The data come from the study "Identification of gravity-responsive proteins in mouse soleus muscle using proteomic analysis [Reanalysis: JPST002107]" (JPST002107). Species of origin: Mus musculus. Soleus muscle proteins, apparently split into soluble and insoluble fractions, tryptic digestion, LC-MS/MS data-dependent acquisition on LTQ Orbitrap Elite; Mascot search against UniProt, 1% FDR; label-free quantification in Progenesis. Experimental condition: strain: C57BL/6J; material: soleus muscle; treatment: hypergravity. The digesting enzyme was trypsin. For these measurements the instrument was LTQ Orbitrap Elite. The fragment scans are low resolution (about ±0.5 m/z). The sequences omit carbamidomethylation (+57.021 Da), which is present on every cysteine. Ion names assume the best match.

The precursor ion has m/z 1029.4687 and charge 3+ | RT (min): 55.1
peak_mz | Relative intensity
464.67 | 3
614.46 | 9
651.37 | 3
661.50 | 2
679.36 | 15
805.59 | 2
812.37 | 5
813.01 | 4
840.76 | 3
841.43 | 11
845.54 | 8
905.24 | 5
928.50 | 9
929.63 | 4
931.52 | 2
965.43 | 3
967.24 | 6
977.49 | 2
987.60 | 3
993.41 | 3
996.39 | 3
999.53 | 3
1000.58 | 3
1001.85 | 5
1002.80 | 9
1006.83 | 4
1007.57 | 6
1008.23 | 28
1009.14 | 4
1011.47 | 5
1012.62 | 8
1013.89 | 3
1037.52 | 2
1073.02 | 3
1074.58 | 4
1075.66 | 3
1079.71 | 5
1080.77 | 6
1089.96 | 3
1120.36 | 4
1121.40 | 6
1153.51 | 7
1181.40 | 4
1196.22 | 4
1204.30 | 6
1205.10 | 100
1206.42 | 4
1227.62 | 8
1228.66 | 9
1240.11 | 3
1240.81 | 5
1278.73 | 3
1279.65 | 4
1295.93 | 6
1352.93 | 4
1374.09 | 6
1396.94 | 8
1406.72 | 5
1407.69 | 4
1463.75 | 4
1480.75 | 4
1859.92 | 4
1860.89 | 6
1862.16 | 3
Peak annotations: y6 614.46; a8 651.37; b8 679.36; y17^2+ 812.37; y10 928.50; y10 13C 929.63; b12 1074.58; b12 13C 1075.66; y13 1227.62; y26^2+ 1240.11; b14 1278.73; b15 1406.72; b15 13C 1407.69; b16 1463.75; b20 1859.92; b20 13C 1860.89
Matches:
1. GLP(ox)GPP(ox)GAP(ox)GPQGFQGP(ox)PGEP(ox)GEP(ox)GGSGPMGPR (20%)
2. GLP(ox)GP(ox)PGAP(ox)GPQGFQGPP(ox)GEP(ox)GEP(ox)GGSGPMGPR (20%)
Too few site-determining ions to place the modification firmly.
Observed mass: 3085.384 Da